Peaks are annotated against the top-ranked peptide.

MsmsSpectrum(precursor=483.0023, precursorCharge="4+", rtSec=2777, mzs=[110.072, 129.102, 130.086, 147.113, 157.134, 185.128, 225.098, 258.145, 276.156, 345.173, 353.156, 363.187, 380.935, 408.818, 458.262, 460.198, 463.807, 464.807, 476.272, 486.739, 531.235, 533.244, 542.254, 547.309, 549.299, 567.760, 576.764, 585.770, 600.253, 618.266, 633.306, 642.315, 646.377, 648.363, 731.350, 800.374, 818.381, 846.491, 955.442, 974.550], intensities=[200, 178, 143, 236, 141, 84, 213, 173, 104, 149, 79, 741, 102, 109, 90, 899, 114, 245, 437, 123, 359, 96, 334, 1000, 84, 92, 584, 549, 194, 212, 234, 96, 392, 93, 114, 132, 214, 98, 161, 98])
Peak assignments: 147.113 is y1; 276.156 is y2; 363.187 is y3; 476.272 is y4; 547.309 is y5; 646.377 is y6; 846.491 is y8; 974.550 is y9; 345.173 is b3; 460.198 is b4; 531.235 is b5; 618.266 is b6; 731.350 is b7; 818.381 is b8; 955.442 is b9; 542.254 is b10++; 585.770 is b11++; 642.315 is b12++; 129.102 is y1-H2O; 130.086 is y1-NH3; 258.145 is y2-H2O; 458.262 is y4-H2O; 600.253 is b6-H2O; 800.374 is b8-H2O; 533.244 is b10-H2O++; 576.764 is b11-H2O++; 633.306 is b12-H2O++; 157.134 is int. AL-CO; 185.128 is int. AL; 225.098 is int. SH; 353.156 is int. SHQ; 110.072 is immonium H
Proposed sequence: RGMDASLSHQSLVALSEK
Probability: 0.99
Molecular formula: C80H137N25O28S
Calculated mass: 1927.9786 Da
Precursor error: +0.8 ppm
Intensity explained: 90%
Source protein: HAUS augmin-like complex subunit 1 (HAUS1, Q96CS2)
Species: Homo sapiens
Residues the ladder does not order: R1-M3

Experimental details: Sample: Homo sapiens. Fragmented using HCD.